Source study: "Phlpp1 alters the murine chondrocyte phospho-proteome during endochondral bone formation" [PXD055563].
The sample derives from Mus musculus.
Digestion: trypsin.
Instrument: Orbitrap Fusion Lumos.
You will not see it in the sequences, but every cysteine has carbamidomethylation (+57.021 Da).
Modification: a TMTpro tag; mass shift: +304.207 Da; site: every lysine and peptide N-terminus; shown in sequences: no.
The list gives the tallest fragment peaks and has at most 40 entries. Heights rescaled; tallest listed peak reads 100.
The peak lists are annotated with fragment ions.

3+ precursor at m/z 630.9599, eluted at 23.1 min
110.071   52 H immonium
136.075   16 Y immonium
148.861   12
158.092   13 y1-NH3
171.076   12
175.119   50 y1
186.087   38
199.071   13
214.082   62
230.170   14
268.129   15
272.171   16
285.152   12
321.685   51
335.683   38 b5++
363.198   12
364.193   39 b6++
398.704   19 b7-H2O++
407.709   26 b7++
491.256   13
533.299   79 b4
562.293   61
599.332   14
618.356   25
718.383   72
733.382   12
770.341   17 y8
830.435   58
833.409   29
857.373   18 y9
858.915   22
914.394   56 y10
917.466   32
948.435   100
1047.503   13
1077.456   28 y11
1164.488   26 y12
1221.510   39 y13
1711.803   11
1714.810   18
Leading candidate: GGGGHGSYGSGSSSGGYR [good, 90%]
Monoisotopic mass: 1889.8577 Da
Precursor mass error: +0.1 ppm
Matched intensity: 41%
Cleavages seen: 8 of 17
Protein's organism: Homo sapiens
Termini: one end was not made by the enzyme
Residues whose order the peaks leave open: G1-G4, G11-Y17